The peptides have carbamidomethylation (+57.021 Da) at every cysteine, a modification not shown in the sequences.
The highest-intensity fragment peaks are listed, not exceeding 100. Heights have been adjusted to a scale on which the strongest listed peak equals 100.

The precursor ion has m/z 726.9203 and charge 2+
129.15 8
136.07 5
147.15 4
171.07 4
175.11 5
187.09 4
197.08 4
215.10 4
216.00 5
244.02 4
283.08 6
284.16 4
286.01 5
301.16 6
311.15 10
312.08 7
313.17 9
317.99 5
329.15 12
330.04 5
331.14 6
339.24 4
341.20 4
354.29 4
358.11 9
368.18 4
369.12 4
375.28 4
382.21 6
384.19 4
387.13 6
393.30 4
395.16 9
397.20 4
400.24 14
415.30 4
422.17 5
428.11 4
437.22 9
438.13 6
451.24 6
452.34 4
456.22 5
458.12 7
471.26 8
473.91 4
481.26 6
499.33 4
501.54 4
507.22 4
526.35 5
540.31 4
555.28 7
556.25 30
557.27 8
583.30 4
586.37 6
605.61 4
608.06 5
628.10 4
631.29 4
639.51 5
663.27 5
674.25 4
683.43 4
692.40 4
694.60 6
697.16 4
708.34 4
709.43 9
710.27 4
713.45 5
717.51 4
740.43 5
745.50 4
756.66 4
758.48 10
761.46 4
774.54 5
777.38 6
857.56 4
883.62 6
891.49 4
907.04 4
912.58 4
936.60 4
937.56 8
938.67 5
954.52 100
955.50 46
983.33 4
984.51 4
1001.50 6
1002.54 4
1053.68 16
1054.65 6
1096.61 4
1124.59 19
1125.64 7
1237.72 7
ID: NTLAVPVGGWAVIR - high
Formula: C67H109N19O17
Calculated monoisotopic mass: 1451.8249 Da
Precursor error: +0.8 ppm
Share of listed intensity explained: 40%
Bonds covered: 7 of 13
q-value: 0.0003
Neutral mass: 1451.826 Da
Ion assignments: y1 at 175.11, b2 at 216.00, a3 at 301.16, b3-H2O at 311.15, b3 at 329.15, b4-H2O at 382.21, b4 at 400.24, a5 at 471.26, b5-H2O at 481.26, b5 at 499.33, y7 at 758.48, y8 at 857.56, y9 at 954.52, y9 isotope at 955.50, y10 at 1053.68, y10 isotope at 1054.65, y11 at 1124.59, y11 isotope at 1125.64, y12 at 1237.72

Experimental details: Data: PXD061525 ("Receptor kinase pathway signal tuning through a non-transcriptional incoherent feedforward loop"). The sample analysed here came from Arabidopsis thaliana. Conditions of this sample: treatment: CLE45 peptide; material: roots; dose: 20 nM; time: 3 h treatment; extract: anti-GFP immunoprecipitate, gel lane 15-250 kDa. Cleavage enzyme: trypsin. Which instrument? Orbitrap Fusion. Fragments were measured at unit resolution, so match them within 0.5 m/z.